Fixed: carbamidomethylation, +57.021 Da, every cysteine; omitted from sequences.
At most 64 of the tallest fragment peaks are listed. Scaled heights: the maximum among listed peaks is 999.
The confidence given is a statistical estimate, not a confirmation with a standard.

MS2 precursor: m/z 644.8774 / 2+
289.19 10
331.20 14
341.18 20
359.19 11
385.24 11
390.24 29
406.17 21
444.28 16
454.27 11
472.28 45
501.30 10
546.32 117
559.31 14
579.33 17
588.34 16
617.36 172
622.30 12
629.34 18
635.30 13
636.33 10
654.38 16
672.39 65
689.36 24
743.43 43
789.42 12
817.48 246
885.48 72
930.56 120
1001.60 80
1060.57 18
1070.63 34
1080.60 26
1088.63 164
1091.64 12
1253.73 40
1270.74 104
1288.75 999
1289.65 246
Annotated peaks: y3 +AAK = 289.19 | y4 +T = 390.24 | y6 +GV = 546.32 | y7 +A = 617.36 | y8 +K(lac) = 817.48 | y9 +L = 930.56 | y10 +A = 1001.60 | y10^2 = 501.30 | y11 +S = 1088.63 | y12^2 +S = 588.34 | b4 = 359.19 | b5 +L = 472.28 | b6 +K(lac) = 672.39 | b7 +A = 743.43 | y11-H2O = 1070.63 | y12-H2O^2 = 579.33 | b4-H2O = 341.18 | b5-H2O = 454.27 | b6-H2O = 654.38 | a4 = 331.20 | precursor = 1288.75
Peptide candidates:
1. LSSALK(lac)AGVTAAK [90%]
Modifications: lactylation on K6 | Calculated monoisotopic mass: 1287.7398 Da | Mass error: +0.3 ppm | Source protein: Carnitine O-palmitoyltransferase 2, mitochondrial (Cpt2, P52825) | Observed mass: 1287.740 Da

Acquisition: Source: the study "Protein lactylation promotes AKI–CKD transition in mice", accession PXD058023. Biological source: Mus musculus. The sample: material: kidney. Proteins were cut into peptides with trypsin. Spectrometer: timsTOF Pro. Fragment m/z values are singly charged equivalents where a charge could be assigned, and as recorded otherwise.